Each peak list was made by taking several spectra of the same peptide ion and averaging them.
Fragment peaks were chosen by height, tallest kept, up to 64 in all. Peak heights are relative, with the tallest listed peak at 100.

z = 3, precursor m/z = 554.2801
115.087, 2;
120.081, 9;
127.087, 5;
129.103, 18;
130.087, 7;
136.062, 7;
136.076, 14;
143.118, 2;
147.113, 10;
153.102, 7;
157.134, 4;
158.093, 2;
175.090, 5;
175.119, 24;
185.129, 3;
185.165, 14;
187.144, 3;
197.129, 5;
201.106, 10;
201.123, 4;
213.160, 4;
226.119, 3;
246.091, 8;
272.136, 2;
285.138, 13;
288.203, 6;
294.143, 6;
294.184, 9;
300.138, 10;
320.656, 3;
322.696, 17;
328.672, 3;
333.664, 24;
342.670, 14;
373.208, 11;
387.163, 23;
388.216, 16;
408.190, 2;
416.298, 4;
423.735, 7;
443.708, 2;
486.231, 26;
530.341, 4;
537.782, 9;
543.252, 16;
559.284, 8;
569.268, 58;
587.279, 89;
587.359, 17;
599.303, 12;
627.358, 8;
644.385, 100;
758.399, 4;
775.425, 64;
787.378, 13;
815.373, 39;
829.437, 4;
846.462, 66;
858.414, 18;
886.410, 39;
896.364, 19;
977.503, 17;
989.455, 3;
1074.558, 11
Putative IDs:
1) RDDVTPMAMGGNKLR | high
Formula: C67H117N23O22S2 | Theoretical neutral mass: 1659.8185 Da | Explained intensity: 80% | Cleavages seen: 13 of 14 | Protein: D-cysteine desulfhydrase (dcyD, P76316) | Residues: 39-53 | Protein's organism: Escherichia coli | Order not fixed by the main ion series: R1-D2
Peak assignments: 158.093 is y1-NH3, 175.119 is y1, 201.123 is internal VT, 246.091 is internal MGG, 272.136 is b2, 285.138 is b5-H2O 2+, 288.203 is y2, 294.143 is b5 2+, 294.184 is y5 2+, 300.138 is internal PMA, 322.696 is y6 2+, 333.664 is b6-H2O 2+, 342.670 is b6 2+, 387.163 is b3, 388.216 is y7 2+, 408.190 is b7 2+, 416.298 is y3, 423.735 is y8 2+, 443.708 is b8 2+, 486.231 is b4, 530.341 is y4, 537.782 is y10 2+, 559.284 is a5, 569.268 is b5-H2O, 587.279 is b5, 587.359 is y5, 627.358 is y6-NH3, 644.385 is y6, 758.399 is y7-NH3, 775.425 is y7, 787.378 is a7, 815.373 is b7, 829.437 is y8-NH3, 846.462 is y8, 858.414 is a8, 886.410 is b8, 977.503 is y9, 1074.558 is y10

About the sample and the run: The sample comes from Escherichia coli. Fragmentation: HCD.